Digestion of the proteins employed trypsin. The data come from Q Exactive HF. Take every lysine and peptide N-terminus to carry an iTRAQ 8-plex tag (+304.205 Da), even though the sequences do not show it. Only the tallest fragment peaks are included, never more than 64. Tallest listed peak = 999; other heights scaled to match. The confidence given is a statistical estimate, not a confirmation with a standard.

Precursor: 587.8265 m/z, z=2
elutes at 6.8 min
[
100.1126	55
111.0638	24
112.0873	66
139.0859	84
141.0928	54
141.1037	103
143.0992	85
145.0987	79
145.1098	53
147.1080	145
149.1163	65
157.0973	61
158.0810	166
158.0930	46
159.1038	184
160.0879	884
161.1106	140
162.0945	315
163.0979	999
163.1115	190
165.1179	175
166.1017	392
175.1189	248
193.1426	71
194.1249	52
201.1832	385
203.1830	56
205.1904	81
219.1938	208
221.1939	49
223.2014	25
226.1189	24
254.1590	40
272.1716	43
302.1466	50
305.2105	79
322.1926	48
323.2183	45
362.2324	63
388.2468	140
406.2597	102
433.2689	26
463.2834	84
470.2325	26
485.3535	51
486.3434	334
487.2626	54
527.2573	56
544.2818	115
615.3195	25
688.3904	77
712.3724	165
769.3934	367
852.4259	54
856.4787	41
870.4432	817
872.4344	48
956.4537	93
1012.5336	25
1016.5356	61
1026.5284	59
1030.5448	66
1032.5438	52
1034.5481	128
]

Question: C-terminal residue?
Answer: That is arginine (R).

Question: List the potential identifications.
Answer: TGPAGPAGSR (near certain, 99%)

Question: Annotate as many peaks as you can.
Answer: y1 at 175.12, y5 at 487.26, y6 at 544.28, y7 at 615.32, y8 at 712.37, y9 at 769.39, b1 at 406.26, b2 at 463.28, b5 at 688.39, b7 at 856.48, y1-NH3 at 158.09, y3-NH3 at 302.15, y5-NH3 at 470.23, y6-NH3 at 527.26, imm(R-NH3) at 112.09, intact tag at 305.21